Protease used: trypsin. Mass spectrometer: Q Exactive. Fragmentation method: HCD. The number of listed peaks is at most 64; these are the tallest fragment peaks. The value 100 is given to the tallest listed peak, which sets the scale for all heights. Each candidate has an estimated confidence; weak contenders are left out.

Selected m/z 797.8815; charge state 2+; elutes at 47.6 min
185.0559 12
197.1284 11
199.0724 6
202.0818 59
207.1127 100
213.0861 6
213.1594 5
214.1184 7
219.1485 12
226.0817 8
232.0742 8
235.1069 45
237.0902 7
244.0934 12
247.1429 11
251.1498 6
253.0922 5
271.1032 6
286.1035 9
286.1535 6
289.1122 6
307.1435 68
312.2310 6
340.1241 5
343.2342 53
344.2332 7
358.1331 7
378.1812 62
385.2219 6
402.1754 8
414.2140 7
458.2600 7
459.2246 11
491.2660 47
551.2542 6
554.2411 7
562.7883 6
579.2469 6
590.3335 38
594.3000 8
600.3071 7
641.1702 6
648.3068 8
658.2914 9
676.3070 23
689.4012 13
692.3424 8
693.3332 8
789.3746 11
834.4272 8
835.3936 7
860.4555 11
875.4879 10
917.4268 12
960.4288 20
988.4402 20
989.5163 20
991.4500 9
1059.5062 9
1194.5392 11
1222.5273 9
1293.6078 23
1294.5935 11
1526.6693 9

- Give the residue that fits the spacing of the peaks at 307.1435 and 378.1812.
  The interval measures 71.0377 and matches alanine (A), residue mass 71.0371.

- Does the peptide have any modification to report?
  Yes, the peptide bears carbamidomethylation on C13.

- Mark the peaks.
  - 307.1435: y2
- 378.1812: y3
- 491.2660: y4
- 590.3335: y5
- 689.4012: y6
- 875.4879: y7
- 202.0818: b2
- 289.1122: b3
- 185.0559: b2-NH3
- 271.1032: b3-H2O
- 358.1331: b4-H2O
- 789.3746: precursor-NH3(2+)
- 312.2310: internal VVI
- 385.2219: internal WVV
- 402.1754: internal SQW
- 414.2140: internal QWV

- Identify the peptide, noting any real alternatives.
  SNSSESQWVVIAC[Carbamidomethyl]K (near certain)

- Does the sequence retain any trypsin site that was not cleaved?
  There are none.

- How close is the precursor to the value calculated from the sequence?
  Error +1.7 ppm vs. calculated m/z 797.8801.

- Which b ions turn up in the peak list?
  b2 and b3.

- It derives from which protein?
  Signal recognition particle subunit SRP68 (LMXM_33_2790, E9B570), residues 180 to 193.